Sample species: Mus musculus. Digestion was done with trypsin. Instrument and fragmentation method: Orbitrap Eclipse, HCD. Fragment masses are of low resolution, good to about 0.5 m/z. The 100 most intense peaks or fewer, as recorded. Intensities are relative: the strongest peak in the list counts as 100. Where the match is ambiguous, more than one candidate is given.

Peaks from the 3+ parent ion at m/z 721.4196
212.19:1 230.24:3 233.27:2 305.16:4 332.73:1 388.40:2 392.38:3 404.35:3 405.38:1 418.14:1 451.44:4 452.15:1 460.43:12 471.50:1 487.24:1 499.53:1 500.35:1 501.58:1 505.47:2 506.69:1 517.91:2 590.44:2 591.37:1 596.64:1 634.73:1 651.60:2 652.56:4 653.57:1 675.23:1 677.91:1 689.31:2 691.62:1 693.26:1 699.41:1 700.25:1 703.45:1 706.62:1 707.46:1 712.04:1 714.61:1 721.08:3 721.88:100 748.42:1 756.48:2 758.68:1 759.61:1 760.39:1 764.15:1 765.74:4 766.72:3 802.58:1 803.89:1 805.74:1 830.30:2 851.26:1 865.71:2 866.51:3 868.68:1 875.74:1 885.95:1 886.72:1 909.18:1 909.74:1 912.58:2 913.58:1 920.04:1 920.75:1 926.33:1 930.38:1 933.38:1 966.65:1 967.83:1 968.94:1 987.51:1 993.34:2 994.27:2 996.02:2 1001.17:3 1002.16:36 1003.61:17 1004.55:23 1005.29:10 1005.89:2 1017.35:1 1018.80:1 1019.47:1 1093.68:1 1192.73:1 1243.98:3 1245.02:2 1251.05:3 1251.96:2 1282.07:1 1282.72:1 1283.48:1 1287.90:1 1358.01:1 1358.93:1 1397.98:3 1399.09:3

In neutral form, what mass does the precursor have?
2161.237 Da, which is the difference m/z − 1.00728 multiplied by 3.

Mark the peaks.
y1 +K(tmtpro) = 451.44; y3 +VR = 706.62; y4 +V = 805.74; y5++ +N = 460.43; y9 = 1397.98; b1 +(tmtpro)-S = 392.38; b2 +L = 505.47; b3 +F = 652.56; b4 +L = 765.74; b3 isotope = 653.57; y9 isotope = 1399.09

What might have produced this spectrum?
(tmtpro)-SLFLFSEDNVVRK(tmtpro) [99%]

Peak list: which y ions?
y1, y3, y4, y5 and y9.